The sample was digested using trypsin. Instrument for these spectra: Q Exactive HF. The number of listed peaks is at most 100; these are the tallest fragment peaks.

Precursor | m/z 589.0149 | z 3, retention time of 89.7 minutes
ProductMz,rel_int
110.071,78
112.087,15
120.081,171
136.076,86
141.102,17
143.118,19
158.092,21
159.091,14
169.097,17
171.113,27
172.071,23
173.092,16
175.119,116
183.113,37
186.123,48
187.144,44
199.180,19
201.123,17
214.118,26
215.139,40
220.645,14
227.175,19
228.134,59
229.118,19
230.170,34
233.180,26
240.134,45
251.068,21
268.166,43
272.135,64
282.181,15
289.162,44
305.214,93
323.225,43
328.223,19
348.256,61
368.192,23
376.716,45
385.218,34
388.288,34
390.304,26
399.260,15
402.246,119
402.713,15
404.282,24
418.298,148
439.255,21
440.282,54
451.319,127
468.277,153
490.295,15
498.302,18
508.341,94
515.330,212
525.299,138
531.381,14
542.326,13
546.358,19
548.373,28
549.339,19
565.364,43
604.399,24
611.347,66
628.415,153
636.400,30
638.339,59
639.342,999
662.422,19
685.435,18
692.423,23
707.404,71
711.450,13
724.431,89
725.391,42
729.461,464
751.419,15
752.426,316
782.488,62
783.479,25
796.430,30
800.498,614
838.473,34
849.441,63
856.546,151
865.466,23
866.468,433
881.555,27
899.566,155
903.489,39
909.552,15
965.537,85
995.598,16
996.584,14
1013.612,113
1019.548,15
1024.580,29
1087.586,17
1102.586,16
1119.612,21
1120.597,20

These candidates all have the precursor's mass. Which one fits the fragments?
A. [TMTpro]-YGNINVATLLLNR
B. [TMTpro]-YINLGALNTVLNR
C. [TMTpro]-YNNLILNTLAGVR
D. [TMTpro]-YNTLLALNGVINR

[TMTpro]-YGNINVATLLLNR, option A. Matching b and y ions: 15 for A, 4 for B, 4 for C and 5 for D.

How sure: 99%
Peak assignments:
b3+: 639.34
y7+: 800.50
y6+: 729.46
b5+: 866.47
b4+: 752.43
y4+: 515.33
y8+: 899.57
b1+: 468.28
y5+: 628.42
b2+: 525.30
y3+: 402.25
y1+: 175.12
y9+: 1013.61
cleaved tag: 305.21
a4+: 724.43
Y immonium: 136.08
b6+: 965.54
a3+: 611.35
y2-NH3+: 272.14
b5-NH3+: 849.44
y7-H2O+: 782.49
internal NI: 228.13
a1+: 440.28
internal NV-CO: 186.12
y2+: 289.16
internal TL-CO: 187.14
internal TL: 215.14
y3-NH3+: 385.22
a5+: 838.47
y8-H2O+: 881.56
internal VA: 171.11
internal NV: 214.12
y7-NH3+: 783.48
internal GN: 172.07
y1-NH3+: 158.09
b8-H2O+: 1119.61
b8-NH3+: 1120.60
internal TLL: 328.22
internal VA-CO: 143.12
internal LL-CO: 199.18
internal LL: 227.18
y4-NH3+: 498.30
internal AT: 173.09
y9-H2O+: 995.60
internal ATLL: 399.26
R-NH3 immonium: 112.09
b7-NH3+: 1019.55
y9-NH3+: 996.58
y6-H2O+: 711.45